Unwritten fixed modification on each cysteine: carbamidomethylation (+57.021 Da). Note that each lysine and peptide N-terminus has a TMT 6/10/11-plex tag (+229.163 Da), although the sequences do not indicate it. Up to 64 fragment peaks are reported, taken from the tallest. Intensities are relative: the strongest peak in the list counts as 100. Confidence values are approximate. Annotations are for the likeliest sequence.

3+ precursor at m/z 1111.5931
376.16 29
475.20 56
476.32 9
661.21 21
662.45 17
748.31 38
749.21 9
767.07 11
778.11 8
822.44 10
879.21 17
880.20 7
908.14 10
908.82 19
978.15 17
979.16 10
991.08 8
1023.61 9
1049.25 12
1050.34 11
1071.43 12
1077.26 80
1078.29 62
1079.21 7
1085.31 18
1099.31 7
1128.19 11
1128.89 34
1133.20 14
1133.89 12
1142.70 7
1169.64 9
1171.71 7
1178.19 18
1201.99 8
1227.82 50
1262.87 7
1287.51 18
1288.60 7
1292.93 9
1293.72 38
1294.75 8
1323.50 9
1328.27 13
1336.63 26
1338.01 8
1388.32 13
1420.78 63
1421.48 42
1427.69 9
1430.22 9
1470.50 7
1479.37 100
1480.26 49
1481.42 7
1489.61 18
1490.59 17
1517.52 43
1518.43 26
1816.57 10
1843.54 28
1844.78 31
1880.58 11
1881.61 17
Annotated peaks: 376.16 = y1, 475.20 = y2, 476.32 = y2 iso1, 661.21 = y3, 748.31 = y4, 749.21 = y4 iso1, 879.21 = y5, 880.20 = y5 iso1, 908.82 = y14++, 978.15 = b6 or y6, 1023.61 = y16++, 1049.25 = y7, 1077.26 = b7, 1078.29 = b7 iso1, 1128.89 = y18++, 1142.70 = b18++, 1178.19 = y19++ or b19++, 1227.82 = b20++, 1287.51 = b9, 1288.60 = b9 iso1, 1292.93 = b21++, 1336.63 = b22++, 1388.32 = b10, 1420.78 = b23-H2O++, 1421.48 = y23++, 1479.37 = b24++, 1489.61 = y11, 1490.59 = y11 iso1, 1517.52 = b11, 1518.43 = b11 iso1, 1843.54 = b14
First choice: NFPDQFVPITEPTQPETIAVMSWVK
Probability: 0.99
Mods: only the fixed ones
Formula: C149[13C]8H240N32[15N]2O43S
Calculated mass: 3331.7568 Da
Error: +0.2 ppm
Explained intensity: 68%
Backbone bonds with an ion: 12 of 24
Observed mass: 3331.757 Da

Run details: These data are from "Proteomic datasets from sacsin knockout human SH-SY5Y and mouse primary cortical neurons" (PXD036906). The specimen is from Mus musculus. The protein sample was treated with trypsin for digestion. Fragmentation was done with CID. Low-resolution MS/MS; allow 0.5 m/z on fragment masses.